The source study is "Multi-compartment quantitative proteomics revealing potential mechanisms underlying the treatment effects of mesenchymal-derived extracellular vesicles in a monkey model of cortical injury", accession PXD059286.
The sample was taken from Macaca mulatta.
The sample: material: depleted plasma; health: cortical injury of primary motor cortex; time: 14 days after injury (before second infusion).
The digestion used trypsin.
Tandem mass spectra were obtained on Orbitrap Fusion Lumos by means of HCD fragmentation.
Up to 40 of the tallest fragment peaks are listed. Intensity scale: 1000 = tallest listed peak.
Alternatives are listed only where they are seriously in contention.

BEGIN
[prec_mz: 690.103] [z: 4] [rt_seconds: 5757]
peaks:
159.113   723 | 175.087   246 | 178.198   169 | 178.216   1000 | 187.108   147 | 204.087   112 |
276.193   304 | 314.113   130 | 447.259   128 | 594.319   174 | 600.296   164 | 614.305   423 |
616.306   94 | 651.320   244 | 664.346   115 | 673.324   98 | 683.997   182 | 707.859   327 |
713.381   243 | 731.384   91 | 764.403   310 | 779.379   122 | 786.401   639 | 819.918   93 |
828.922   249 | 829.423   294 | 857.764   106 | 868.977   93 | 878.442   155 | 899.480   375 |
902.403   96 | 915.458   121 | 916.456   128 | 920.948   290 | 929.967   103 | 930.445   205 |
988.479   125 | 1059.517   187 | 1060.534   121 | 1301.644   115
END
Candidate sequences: {"SVGGKEDLIW(ox)ELLNQAQEHFGKDK": "90%"}
Modified residues: oxidation on W10; Molecular formula: C122H189N33O40; Intensity explained: 56%; Bond coverage: 13 of 23; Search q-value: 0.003; Neutral mass: 2756.383 Da
Fragment annotation:
159.113,a2
187.108,b2
447.259,y4
594.319,y5
651.320,y11^2
673.324,b7
707.859,y12^2
713.381,y6-H2O
731.384,y6
764.403,y13^2
786.401,b8
819.918,y14-H2O^2
828.922,y14^2
829.423,y14^2 iso1
857.764,y22^3
899.480,b9
920.948,y15-H2O^2
929.967,y15^2
988.479,y8
1059.517,y9
1301.644,y11